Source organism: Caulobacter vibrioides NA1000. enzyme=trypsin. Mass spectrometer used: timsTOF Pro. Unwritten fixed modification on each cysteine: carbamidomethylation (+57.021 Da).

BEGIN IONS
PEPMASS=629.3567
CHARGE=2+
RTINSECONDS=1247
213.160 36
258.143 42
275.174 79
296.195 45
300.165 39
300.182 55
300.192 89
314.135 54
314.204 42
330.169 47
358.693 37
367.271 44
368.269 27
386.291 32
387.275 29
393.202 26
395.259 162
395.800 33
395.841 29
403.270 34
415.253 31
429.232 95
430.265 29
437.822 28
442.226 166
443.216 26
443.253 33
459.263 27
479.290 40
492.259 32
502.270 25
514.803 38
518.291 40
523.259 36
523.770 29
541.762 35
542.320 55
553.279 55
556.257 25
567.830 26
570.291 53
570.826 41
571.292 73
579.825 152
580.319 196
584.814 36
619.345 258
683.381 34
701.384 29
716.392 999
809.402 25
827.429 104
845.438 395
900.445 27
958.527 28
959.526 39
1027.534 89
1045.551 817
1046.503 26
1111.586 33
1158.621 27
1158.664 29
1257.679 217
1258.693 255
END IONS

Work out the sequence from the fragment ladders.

Precursor neutral mass is 1256.699 Da (m/z 629.3567, charge state 2+).

The y ladder begins at 19.018 (water plus a proton) and is read from the C-terminus:
y2 275.174: +256.156 = a gap that fits K + Q (order open)
y3 403.270: +128.096 = K
y4 518.291: +115.021 = D
y5 619.345: +101.054 = T
y6 716.392: +97.047 = P
y7 845.438: +129.046 = E
y8 958.527: +113.089 = L/I
y9 1045.551: +87.024 = S
y10 1158.621: +113.070 = L/I
MH+ minus the last y ion: 99.09 = V

Reading from the N-terminal end, the b series starts at a proton (1.007):
b2 213.160: +212.153 = a gap that fits L/I + V (order open)
b3 300.192: +87.032 = S
b5 542.320: +242.128 = a gap that fits E + L/I, or K + N (order open)
b 1111.586: +569.266 = a stretch of undetermined residues
Difference between MH+ less water and the last b ion: 128.11 = K

Between the cleavages of b 1111.586 and y 275.174, by the precursor mass: 128.05 = Q

We match the spectrum to VLSLEPTDKQK, calculated mass 1256.698 Da. The mass differences alone cannot distinguish L from I.

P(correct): 99%
Fragment annotation:
716.392: y_6
1045.551: y_9
845.438: y_7
619.345: y_5
395.259: b_4-H2O
579.825: y_10^2+
827.429: y_7-H2O
1027.534: y_9-H2O
300.192: b_3
275.174: y_2
542.320: b_5
314.135: internal-PTD
570.291: internal-PTDKQ
330.169: internal-SLE
258.143: y_2-NH3
570.826: y_10-H2O^2+
518.291: y_4
213.160: b_2
403.270: y_3
443.253: internal-LSLE
1111.586: b_10
958.527: y_8
1158.621: y_10